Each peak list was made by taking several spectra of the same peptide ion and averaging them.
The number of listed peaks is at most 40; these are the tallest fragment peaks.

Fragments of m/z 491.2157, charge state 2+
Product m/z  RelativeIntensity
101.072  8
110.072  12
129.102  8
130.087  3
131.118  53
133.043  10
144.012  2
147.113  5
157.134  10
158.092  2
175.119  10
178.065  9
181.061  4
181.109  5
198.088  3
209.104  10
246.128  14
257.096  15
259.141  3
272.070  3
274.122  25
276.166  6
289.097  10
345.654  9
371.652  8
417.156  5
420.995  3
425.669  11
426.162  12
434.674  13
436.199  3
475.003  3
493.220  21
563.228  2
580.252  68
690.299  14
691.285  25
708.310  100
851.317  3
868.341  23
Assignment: LC[+57.0215]QSGC[+57.0215]TR
P(correct): 99%
Other candidates: none
Bonds covered: 7 of 7
Protein match: NAD-dependent dihydropyrimidine dehydrogenase subunit PreT (preT, P76440)
Location: 82-89
Species: Escherichia coli
Ion assignments: Q immonium = 101.07; C(cam) immonium = 133.04; y1-17 = 158.09; y1 = 175.12; a2 = 246.13; y2-17 = 259.14; b2 = 274.12; y2 = 276.17; internal C[+57.0215]Q = 289.10; y6-18^2 = 345.65; y7-18^2 = 425.67; y7-17^2 = 426.16; y7^2 = 434.67; y3 = 436.20; y4 = 493.22; y5-17 = 563.23; y5 = 580.25; y6-18 = 690.30; y6-17 = 691.29; y6 = 708.31; y7-17 = 851.32; y7 = 868.34

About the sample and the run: Organism of origin: Escherichia coli. Acquired with HCD fragmentation.